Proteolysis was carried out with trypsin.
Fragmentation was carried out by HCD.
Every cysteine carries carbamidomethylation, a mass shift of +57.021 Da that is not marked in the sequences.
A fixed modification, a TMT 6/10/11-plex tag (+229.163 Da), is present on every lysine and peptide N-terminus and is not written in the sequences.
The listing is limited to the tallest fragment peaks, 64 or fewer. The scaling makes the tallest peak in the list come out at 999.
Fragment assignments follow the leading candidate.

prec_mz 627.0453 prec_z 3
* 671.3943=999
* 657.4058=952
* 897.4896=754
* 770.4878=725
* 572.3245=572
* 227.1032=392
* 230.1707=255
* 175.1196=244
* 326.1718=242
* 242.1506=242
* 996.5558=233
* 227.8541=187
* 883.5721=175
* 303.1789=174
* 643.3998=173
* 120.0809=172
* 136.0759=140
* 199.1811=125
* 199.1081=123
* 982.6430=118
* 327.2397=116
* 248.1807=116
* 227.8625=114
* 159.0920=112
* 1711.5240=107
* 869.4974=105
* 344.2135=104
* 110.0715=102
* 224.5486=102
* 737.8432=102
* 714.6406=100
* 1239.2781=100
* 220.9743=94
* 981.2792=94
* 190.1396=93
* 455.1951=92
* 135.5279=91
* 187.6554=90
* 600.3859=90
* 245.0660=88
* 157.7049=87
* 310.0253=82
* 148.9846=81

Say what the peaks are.
ion	m/z
b4	671.39
y7	657.41
b6	897.49
y8	770.49
b3	572.32
internal-PE	227.10
whole tag	230.17
y1	175.12
internal-EVP	326.17
internal-IGA	242.15
b7	996.56
y9	883.57
y3	303.18
a4	643.40
internal-PE-CO	199.11
y10	982.64
a6	869.50
b1	344.21
y6	600.39

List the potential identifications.
NVEVPEVIIGAILGAR (firm)

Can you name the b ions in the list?
b1, b3, b4, b6 and b7.

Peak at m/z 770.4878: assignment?
The peak at m/z 770.4878 belongs to y8, i.e. the last 8 residues (IGAILGAR), charge 1+.